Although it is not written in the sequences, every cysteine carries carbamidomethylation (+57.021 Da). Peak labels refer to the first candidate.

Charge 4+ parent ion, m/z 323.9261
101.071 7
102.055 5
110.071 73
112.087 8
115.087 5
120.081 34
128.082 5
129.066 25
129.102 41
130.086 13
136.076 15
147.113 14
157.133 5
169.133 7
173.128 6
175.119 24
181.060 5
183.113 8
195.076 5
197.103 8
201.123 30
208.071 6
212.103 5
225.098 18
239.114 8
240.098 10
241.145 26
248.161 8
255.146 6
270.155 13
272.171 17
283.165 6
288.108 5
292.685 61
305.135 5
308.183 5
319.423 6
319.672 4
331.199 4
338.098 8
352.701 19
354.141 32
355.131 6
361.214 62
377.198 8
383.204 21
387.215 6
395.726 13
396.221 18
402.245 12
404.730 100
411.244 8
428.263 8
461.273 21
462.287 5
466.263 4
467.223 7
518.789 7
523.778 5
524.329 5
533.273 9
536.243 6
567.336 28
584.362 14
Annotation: 175.119 y1; 272.171 y2; 584.362 y5; 292.685 y5²⁺; 361.214 y6²⁺; 241.145 y6³⁺; 404.730 y7²⁺; 270.155 y7³⁺; 461.273 y8²⁺; 518.789 y9²⁺; 255.146 y2-NH3; 411.244 y3-NH3; 567.336 y5-NH3; 352.701 y6-NH3²⁺; 395.726 y7-H2O²⁺; 396.221 y7-NH3²⁺; 239.114 b2-H2O; 240.098 b2-NH3; 354.141 b3-H2O; 467.223 b4-H2O; 101.071 a1; 319.423 prec-H2O⁴⁺; 319.672 prec-NH3⁴⁺; 173.128 int LS-CO; 183.113 int LS-H2O; 197.103 int SH-CO; 201.123 int LS; 225.098 int SH; 110.071 imm. H; 112.087 imm. R-NH3
Peptide call: QQDLSHGVRPR (prob. 99%)
Modifications: none
Precursor mass error: +0.6 ppm
Backbone bonds with an ion: 7 of 10
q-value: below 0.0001
Neutral mass: 1291.675 Da
Order not fixed by the main ion series: G7-R9

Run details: The biological material was derived from Mytilus edulis. Experimental condition: material: digestive gland mitochondria; extract: phosphoprotein enrichment; treatment: normoxic control. The protease used was trypsin. The data come from Q Exactive.